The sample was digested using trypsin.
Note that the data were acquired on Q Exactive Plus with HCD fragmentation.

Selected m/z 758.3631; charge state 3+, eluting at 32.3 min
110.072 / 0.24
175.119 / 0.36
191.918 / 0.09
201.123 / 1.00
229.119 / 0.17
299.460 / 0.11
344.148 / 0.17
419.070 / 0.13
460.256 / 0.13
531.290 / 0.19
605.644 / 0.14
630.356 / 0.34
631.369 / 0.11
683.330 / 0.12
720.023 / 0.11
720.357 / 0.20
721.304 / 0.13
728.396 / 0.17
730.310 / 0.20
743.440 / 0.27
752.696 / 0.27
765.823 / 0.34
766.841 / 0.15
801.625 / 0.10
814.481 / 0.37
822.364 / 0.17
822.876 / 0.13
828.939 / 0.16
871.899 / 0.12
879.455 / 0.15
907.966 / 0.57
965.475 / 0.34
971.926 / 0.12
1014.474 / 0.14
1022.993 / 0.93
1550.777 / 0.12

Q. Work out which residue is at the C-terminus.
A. Arginine, written R.

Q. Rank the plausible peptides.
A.
* N[Deamidated]IDDGTSDRPYSHALVAGIDR [98%]

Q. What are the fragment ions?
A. 175.12 [y1]; 460.26 [y4]; 531.29 [y5]; 630.36 [y6]; 743.44 [y7]; 814.48 [y8]; 828.94 [y15++]; 879.46 [y16++]; 907.97 [y17++]; 965.48 [y18++]; 1022.99 [y19++]; 720.02 [y20+++]; 229.12 [b2]; 344.15 [b3]; 730.31 [b13++]; 765.82 [b14++]; 822.36 [b15++]; 871.90 [b16++]; 1014.47 [y19-NH3++]; 721.30 [b13-H2O++]; 201.12 [a2]; 752.70 [parent-NH3+++]; 110.07 [imm. H]; 720.36 [y20+++ isotope]